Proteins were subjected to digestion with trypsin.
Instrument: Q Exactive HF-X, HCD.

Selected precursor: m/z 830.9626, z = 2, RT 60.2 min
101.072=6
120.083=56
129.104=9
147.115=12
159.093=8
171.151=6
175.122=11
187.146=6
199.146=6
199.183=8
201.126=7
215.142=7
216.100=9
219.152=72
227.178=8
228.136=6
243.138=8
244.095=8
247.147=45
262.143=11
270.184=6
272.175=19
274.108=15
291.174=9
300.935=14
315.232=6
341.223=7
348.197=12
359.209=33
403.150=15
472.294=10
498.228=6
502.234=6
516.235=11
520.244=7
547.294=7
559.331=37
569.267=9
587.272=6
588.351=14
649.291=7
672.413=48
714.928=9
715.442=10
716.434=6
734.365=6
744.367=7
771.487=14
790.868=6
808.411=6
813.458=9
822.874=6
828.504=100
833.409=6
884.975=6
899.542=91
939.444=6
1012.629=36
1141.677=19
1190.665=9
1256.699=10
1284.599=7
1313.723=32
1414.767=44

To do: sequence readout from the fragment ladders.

Precursor at m/z 830.9626 and 2+, hence neutral mass 1659.911 Da.

The y series is read from the C-terminus and starts from water plus a proton (19.018):
y1 175.122: +156.104 = R
y2 272.175: +97.053 = P
y3 359.209: +87.034 = S
y4 472.294: +113.085 = L/I
y5 559.331: +87.037 = S
y6 672.413: +113.082 = L/I
y7 771.487: +99.074 = V
y8 828.504: +57.017 = G
y9 899.542: +71.038 = A
y10 1012.629: +113.087 = L/I
y11 1141.677: +129.048 = E
y12 1256.699: +115.022 = D
y13 1313.723: +57.024 = G
y14 1414.767: +101.044 = T
The last y ion falls 246.15 short of MH+, which corresponds to perhaps F + V (order unknown)

b series, read from the N-terminus, starting from a proton (1.007):
b2 247.147: +246.140 = perhaps F + V (order unknown)
b3 348.197: +101.050 = T
b5 520.244: +172.047 = perhaps D + G (order unknown)
b6 649.291: +129.047 = E
b8 833.409: +184.118 = perhaps A + L/I (order unknown)

These singly charged ions give only part of the sequence: {246.140}TGDELAGVLSLSPR. L stands for leucine or isoleucine, which have the same mass.

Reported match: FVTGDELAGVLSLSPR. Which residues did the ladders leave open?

246.140: FV, 246.137 by calculation
Whole peptide: calculated 1659.883 Da, measured 1659.911.

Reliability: very high
Annotation: {"828.504": "y8", "899.542": "y9", "219.152": "a2", "120.083": "Imm-F", "672.413": "y6", "247.147": "b2", "1414.767": "y14", "559.331": "y5", "1012.629": "y10", "359.209": "y3", "1313.723": "y13", "1141.677": "y11", "272.175": "y2", "403.150": "internal-TGDE", "274.108": "internal-TGD", "771.487": "y7", "348.197": "b3", "175.122": "y1", "1256.699": "y12", "472.294": "y4", "243.138": "internal-EL", "341.223": "internal-LAGV", "520.244": "b5", "201.126": "internal-VT", "744.367": "b7-H2O", "215.142": "internal-EL-CO", "649.291": "b6", "833.409": "b8", "270.184": "internal-GVL", "502.234": "b5-H2O", "228.136": "internal-AGV"}